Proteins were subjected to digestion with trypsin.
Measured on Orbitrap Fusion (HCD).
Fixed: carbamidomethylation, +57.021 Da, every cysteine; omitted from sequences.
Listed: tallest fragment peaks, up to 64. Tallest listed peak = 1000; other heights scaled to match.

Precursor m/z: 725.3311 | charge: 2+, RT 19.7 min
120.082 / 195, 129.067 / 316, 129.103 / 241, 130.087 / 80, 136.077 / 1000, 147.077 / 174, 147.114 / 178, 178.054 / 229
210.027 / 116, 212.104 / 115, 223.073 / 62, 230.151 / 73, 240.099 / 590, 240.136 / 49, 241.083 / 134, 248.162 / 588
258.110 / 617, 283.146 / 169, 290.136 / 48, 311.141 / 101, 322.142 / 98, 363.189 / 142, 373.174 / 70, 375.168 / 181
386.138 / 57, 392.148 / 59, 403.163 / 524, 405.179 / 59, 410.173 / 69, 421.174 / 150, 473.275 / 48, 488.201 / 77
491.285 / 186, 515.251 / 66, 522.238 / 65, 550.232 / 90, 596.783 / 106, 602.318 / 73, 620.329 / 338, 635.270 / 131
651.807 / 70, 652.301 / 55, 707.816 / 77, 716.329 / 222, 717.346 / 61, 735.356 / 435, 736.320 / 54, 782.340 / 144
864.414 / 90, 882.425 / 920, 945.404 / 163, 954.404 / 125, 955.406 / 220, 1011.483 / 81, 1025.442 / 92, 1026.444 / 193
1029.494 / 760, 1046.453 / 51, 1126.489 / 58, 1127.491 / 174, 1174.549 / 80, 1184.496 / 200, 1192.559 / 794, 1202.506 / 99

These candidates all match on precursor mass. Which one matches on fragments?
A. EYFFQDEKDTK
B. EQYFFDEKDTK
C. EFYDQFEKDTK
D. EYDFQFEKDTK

B; EQYFFDEKDTK.

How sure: 99%
Labelled peaks: 120.08 = Imm-F, 129.10 = y1-H2O, 130.09 = y1-NH3, 136.08 = Imm-Y, 147.11 = y1, 230.15 = y2-H2O, 240.10 = b2-H2O, 241.08 = b2-NH3, 248.16 = y2, 258.11 = b2, 283.15 = internal YF-CO, 311.14 = internal YF, 363.19 = y3, 373.17 = internal DEK, 392.15 = internal FDE, 403.16 = b3-H2O, 410.17 = internal FFD, 421.17 = b3, 473.28 = y4-H2O, 488.20 = internal DEKD, 491.29 = y4, 515.25 = y8++, 550.23 = b4-H2O, 596.78 = y9++, 602.32 = y5-H2O, 620.33 = y5, 651.81 = y10-H2O++, 652.30 = y10-NH3++, 716.33 = p-H2O++, 717.35 = y6-H2O, 735.36 = y6, 864.41 = y7-H2O, 882.43 = y7, 1011.48 = y8-H2O, 1029.49 = y8, 1174.55 = y9-H2O, 1184.50 = b9-H2O, 1192.56 = y9, 1202.51 = b9